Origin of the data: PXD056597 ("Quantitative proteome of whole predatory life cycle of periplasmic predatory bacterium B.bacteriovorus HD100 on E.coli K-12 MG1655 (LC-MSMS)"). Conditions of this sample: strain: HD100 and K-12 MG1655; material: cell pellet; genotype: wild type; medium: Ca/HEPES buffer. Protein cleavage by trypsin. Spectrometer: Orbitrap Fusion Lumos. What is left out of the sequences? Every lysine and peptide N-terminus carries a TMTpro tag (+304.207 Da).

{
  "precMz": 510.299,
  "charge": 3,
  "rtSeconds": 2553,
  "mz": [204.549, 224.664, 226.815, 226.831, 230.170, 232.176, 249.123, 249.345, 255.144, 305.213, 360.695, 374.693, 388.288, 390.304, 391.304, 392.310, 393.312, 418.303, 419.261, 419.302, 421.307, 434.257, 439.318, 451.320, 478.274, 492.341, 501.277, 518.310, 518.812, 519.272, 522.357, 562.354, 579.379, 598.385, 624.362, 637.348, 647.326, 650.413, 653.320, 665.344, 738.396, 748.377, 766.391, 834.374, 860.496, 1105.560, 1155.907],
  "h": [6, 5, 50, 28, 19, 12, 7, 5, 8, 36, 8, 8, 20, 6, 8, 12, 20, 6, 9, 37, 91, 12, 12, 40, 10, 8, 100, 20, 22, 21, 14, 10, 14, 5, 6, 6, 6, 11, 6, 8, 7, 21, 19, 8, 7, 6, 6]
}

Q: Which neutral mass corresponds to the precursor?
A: 1527.875 Da, which is the difference m/z − 1.00728 multiplied by 3.

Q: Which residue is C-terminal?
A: Lysine (K)

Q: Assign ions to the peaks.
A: 305.213 is tag ion, 434.257 is b(1), 451.320 is y(1), 562.354 is y(2)-NH3, 579.379 is y(2), 637.348 is a(4), 650.413 is y(3), 665.344 is b(4), 738.396 is a(5), 748.377 is b(5)-H2O, 766.391 is b(5)

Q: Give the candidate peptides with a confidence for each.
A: ESSGTLAQK
Probability correct: 99%

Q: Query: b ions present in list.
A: b1, b4 and b5.

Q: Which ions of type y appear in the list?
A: y1, y2 and y3.